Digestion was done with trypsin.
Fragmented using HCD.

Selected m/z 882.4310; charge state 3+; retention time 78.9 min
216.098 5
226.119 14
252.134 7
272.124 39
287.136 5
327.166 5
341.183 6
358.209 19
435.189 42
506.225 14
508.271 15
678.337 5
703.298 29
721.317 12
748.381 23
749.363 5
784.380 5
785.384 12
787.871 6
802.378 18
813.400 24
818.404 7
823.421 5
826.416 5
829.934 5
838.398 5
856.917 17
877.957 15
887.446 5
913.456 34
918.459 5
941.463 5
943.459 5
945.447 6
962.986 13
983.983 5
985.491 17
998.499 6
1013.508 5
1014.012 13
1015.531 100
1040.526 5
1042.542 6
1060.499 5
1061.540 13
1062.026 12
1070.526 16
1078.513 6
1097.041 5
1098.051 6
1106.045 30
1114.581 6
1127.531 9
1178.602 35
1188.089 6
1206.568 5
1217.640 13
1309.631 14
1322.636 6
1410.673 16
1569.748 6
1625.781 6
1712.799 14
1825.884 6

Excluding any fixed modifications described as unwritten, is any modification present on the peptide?
Modified: yes (carbamylation on the N-terminus).

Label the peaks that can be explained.
int NT: 216.10
b2: 272.12
int ANT: 287.14
b3: 435.19
b4: 506.23
y9^2+: 508.27
b6-H2O: 703.30
b6: 721.32
y6: 748.38
b7-H2O: 802.38
y15^2+: 813.40
y16^2+: 856.92
y17^2+: 913.46
y18^2+: 962.99
y9-NH3: 998.50
y19^2+: 1013.51
y9: 1015.53
b10-NH3: 1060.50
y20-H2O^2+: 1061.54
y20-NH3^2+: 1062.03
y20^2+: 1070.53
y21-H2O^2+: 1097.04
y21^2+: 1106.05
y10: 1178.60
y11: 1309.63
y12: 1410.67
y15: 1625.78
y16: 1712.80
y17: 1825.88

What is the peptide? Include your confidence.
[Carbamyl]-DLYANTVLSGGTTMYPGIADRMQK, probability 0.99

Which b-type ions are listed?
b2, b3, b4 and b6.

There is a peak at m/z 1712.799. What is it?
The identity of the m/z 1712.799 peak is y16: the last 16 residues (SGGTTMYPGIADRMQK), charge 1+.

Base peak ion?
The peak at m/z 1015.531 is the ion y9, which here means the last 9 residues (PGIADRMQK), charge 1+.